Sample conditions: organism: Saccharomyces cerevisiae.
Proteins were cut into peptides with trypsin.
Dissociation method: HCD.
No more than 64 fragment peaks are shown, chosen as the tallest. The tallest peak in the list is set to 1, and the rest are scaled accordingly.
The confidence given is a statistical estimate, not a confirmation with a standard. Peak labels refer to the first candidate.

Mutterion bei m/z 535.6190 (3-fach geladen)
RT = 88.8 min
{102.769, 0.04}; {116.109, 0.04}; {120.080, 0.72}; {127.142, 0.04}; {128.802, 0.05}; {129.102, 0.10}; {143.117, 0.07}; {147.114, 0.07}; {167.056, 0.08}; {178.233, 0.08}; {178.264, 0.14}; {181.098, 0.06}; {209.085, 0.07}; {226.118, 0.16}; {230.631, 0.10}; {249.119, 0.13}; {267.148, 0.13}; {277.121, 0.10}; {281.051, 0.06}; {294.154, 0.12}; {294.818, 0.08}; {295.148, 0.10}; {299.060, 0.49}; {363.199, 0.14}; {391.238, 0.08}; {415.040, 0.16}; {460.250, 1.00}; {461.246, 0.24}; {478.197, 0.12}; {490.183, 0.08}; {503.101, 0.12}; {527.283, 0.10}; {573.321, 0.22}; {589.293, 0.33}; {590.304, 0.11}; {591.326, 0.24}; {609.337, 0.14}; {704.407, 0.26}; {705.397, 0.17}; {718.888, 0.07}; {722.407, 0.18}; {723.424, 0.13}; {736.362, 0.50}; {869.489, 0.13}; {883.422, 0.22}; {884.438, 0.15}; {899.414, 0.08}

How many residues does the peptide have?
The peptide has 14 residues.

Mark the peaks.
y3 +STR 363.20
y4 +P 460.25
y4²⁺ 230.63
y5 +E 589.29
y5²⁺ 295.15
y6 +F 736.36
y7 +F 883.42
b3 +GHV 294.15
b6 +ITT 609.34
b7 +I 722.41
b8 +F 869.49
b6-H2O 591.33
b7-H2O 704.41
imm. F 120.08

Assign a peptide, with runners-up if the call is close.
GHVITTIFFEPSTR
Assignment confidence: very high, 99%

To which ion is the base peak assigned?
The signal at m/z 460.250 is annotated y4: the last 4 residues (PSTR), charge 1+.

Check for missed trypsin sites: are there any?
None present.

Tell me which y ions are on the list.
y3, y4, y5, y6 and y7.

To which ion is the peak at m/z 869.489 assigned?
m/z 869.489 is labelled b8, which refers to the first 8 residues (GHVITTIF), charge 1+.